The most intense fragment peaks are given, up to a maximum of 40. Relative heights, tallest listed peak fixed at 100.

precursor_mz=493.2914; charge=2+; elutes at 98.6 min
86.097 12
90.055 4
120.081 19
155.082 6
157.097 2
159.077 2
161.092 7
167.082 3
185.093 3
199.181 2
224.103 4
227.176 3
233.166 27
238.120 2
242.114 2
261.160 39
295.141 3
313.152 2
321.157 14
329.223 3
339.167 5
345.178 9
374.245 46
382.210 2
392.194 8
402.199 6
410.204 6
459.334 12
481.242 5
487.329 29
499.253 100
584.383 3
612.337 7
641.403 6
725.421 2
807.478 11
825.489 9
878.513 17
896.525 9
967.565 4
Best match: FLLLPGPSAA
Match confidence: 99%
Modified residues: none | Monoisotopic mass: 984.5644 Da | Precursor mass error: +3.9 ppm | Cleavages seen: 7 of 9 | Protein's organism: Homo sapiens | Order taken from the database: F1-L2, P7-S8
Fragment matches: 86.097 -> immonium L/I, 90.055 -> y1, 120.081 -> immonium F, 155.082 -> internal PG, 157.097 -> internal PS-CO, 159.077 -> internal SA, 161.092 -> y2, 167.082 -> internal PS-H2O, 185.093 -> internal PS, 199.181 -> internal LL-CO, 224.103 -> internal GPS-H2O, 227.176 -> internal LL, 233.166 -> a2, 242.114 -> internal GPS, 261.160 -> b2, 313.152 -> internal GPSA, 339.167 -> internal PGPS, 345.178 -> y4, 374.245 -> b3, 402.199 -> y5, 410.204 -> internal PGPSA, 459.334 -> a4, 481.242 -> y6-H2O, 487.329 -> b4, 499.253 -> y6, 584.383 -> b5, 612.337 -> y7, 641.403 -> b6, 725.421 -> y8, 807.478 -> b8-H2O, 825.489 -> b8, 878.513 -> b9-H2O, 896.525 -> b9

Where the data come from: The biological material was derived from Homo sapiens. Sample conditions: run type: fraction series; strain: SK-N-MC expressing HLA-A*02:01; material: cells; health: Ewing sarcoma; treatment: untreated; extract: HLA class I peptides (bb7.2 immunoprecipitation); fraction: 3. The analysis was done without digesting the sample with a protease. Instrument for these spectra: Orbitrap Fusion.